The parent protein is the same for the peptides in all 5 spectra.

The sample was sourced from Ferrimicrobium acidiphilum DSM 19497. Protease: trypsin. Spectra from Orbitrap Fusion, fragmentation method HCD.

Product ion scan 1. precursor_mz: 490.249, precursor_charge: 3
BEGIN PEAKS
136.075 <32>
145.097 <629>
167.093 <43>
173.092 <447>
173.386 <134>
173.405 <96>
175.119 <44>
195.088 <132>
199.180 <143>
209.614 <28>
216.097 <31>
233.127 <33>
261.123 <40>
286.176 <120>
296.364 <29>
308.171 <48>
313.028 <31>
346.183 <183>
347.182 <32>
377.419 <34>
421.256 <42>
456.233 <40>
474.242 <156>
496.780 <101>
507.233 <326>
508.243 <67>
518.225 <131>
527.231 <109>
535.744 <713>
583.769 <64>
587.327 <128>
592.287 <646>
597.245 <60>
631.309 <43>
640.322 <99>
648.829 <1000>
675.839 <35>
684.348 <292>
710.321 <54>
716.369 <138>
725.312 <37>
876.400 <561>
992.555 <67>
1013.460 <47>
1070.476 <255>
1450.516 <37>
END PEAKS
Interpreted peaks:
ion	m/z
y_1	175.119
y_3	346.183
y_4	474.242
y_5	587.327
y_6	716.369
y_7	876.400
y_8	1013.460
y_8 2+	507.233
y_9	1070.476
y_9 2+	535.744
y_10 2+	592.287
y_11 2+	648.829
y_12 2+	684.348
b_2	173.092
b_3	286.176
y_4-H2O	456.233
y_9-NH3 2+	527.231
y_10-NH3 2+	583.769
y_12-NH3 2+	675.839
a_2	145.097
GH-CO internal	167.093
GH internal	195.088
IGH internal	308.171
LIGH internal	421.256
ID: TALIGHC[Carbamidomethyl]ELQGNR
Certainty: very strong, 99%
Other candidates: none

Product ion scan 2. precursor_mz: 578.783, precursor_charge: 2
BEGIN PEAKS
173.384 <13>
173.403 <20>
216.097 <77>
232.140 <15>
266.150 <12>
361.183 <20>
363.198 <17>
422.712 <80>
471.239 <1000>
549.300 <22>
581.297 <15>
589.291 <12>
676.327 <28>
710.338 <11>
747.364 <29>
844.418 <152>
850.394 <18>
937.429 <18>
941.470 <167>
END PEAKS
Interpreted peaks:
ion	m/z
y_2	232.140
y_3	361.183
y_5	589.291
y_6	676.327
y_7	747.364
y_8	844.418
y_8 2+	422.712
y_9	941.470
y_9 2+	471.239
b_2	216.097
PPA internal	266.150
PPASID internal	581.297
ID: TNPPASIDEGR
Certainty: very strong, 99%
Other candidates: none

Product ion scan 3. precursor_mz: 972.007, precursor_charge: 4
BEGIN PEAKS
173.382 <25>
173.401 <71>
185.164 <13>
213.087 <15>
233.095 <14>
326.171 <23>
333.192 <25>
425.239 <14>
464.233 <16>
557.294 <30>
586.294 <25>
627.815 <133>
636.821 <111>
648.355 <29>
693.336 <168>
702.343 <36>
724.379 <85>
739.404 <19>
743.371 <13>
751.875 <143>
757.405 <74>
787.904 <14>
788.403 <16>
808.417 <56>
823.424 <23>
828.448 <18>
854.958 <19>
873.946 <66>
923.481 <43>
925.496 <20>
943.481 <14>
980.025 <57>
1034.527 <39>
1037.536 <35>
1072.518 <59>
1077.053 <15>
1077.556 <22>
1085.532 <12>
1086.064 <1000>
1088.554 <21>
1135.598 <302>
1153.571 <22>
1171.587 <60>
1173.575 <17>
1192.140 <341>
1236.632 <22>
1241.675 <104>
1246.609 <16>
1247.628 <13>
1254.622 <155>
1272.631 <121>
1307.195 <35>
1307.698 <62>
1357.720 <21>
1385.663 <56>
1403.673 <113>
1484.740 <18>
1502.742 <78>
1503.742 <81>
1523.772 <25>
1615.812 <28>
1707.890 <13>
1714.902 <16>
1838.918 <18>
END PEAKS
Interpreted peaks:
ion	m/z
y_2	333.192
y_3	464.233
y_5	648.355
y_9	1034.527
y_11	1246.609
y_14 2+	787.904
y_15 2+	823.424
y_16 2+	873.946
y_17 2+	923.481
y_18 2+	980.025
y_19 2+	1037.536
y_20 2+	1086.064
y_20 3+	724.379
y_21 2+	1135.598
y_22 2+	1192.140
y_23 2+	1241.675
y_24 2+	1307.195
y_25 2+	1357.720
b_6	557.294
b_8	757.405
b_9	828.448
b_10	943.481
b_11	1072.518
b_12	1171.587
b_13	1272.631
b_14	1403.673
b_15	1502.742
b_17	1714.902
y_20-H2O 2+	1077.053
y_20-NH3 2+	1077.556
b_8-H2O	739.404
b_12-H2O	1153.571
b_13-H2O	1254.622
b_14-H2O	1385.663
b_15-H2O	1484.740
PD internal	213.087
TM internal	233.095
PDL internal	326.171
IVPD internal	425.239
y_14 2+ iso1	788.403
y_24 2+ iso1	1307.698
b_15 iso1	1503.742
ID: TGIN[Deamidated]GLSIADEVTMVIVPDLVTAATRPDGTIDLAMWK
Certainty: strong, 90%
Other candidates: none

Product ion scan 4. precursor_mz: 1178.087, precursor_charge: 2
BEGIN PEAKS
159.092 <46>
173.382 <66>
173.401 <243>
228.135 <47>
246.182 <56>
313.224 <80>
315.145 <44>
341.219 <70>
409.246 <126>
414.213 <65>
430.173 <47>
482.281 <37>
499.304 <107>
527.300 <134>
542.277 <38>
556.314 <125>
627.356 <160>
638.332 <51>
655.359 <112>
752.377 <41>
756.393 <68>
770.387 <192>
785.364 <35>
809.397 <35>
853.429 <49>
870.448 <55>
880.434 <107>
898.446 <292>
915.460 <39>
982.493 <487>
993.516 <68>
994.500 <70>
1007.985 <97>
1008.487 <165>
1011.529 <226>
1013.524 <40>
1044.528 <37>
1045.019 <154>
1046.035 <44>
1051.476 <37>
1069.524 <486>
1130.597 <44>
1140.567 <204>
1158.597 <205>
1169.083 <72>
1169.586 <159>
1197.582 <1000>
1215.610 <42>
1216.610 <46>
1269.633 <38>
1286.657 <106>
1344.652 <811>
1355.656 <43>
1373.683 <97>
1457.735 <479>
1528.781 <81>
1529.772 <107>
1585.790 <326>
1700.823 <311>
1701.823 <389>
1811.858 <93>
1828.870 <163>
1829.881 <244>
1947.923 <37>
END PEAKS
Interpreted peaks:
ion	m/z
y_2	246.182
y_3	409.246
y_4	556.314
y_5	627.356
y_6	756.393
y_8	982.493
y_9	1069.524
y_10	1140.567
y_11	1197.582
y_12	1344.652
y_13	1457.735
y_14	1528.781
y_15	1585.790
y_16	1700.823
y_17	1828.870
y_18 2+	1007.985
b_3	228.135
b_4	341.219
b_5	527.300
b_6	655.359
b_7	770.387
b_9	898.446
b_10	1011.529
b_11	1158.597
b_12	1215.610
b_13	1286.657
b_14	1373.683
y_17-NH3	1811.858
b_6-NH3	638.332
b_7-H2O	752.377
b_8-H2O	809.397
b_9-H2O	880.434
b_10-H2O	993.516
b_10-NH3	994.500
b_13-NH3	1269.633
a_4	313.224
a_5	499.304
a_9	870.448
a_11	1130.597
precursor-H2O 2+	1169.083
precursor-NH3 2+	1169.586
WQ internal	315.145
GGLW internal	414.213
WQD internal	430.173
Imm-W	159.092
y_18 2+ iso1	1008.487
b_12 iso1	1216.610
y_14 iso1	1529.772
y_16 iso1	1701.823
y_17 iso1	1829.881
ID: LGGLWQDGALFGASPEEAFYVK
Certainty: very strong, 99%
Other candidates: none

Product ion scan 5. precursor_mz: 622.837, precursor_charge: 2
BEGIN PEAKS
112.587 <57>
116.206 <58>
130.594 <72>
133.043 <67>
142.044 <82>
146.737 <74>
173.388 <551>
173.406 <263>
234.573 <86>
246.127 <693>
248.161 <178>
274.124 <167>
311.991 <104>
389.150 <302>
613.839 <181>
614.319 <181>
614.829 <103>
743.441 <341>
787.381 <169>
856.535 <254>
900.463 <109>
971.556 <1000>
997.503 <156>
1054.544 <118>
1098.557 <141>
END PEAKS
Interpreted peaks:
ion	m/z
y_2	248.161
y_6	743.441
y_7	856.535
y_8	971.556
b_2	274.124
b_3	389.150
b_6	787.381
b_8	997.503
b_9	1098.557
a_1	133.043
a_2	246.127
precursor-H2O 2+	613.839
precursor-NH3 2+	614.319
ID: C[Carbamidomethyl]LDIERPITK
Certainty: very strong, 99%
Other candidates: none

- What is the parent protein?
  Phage tail sheath protein (FEAC_28460, A0A0D8FR14).

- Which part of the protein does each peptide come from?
  TGINGLSIADEVTMVIVPDLVTAATRPDGTIDLAMWK (232-268), TALIGHCELQGNR (272-284), CLDIERPITK (368-377), LGGLWQDGALFGASPEEAFYVK (457-478), TNPPASIDEGR (483-493).

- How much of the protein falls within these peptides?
  Coverage = 93/521 residues = 18%.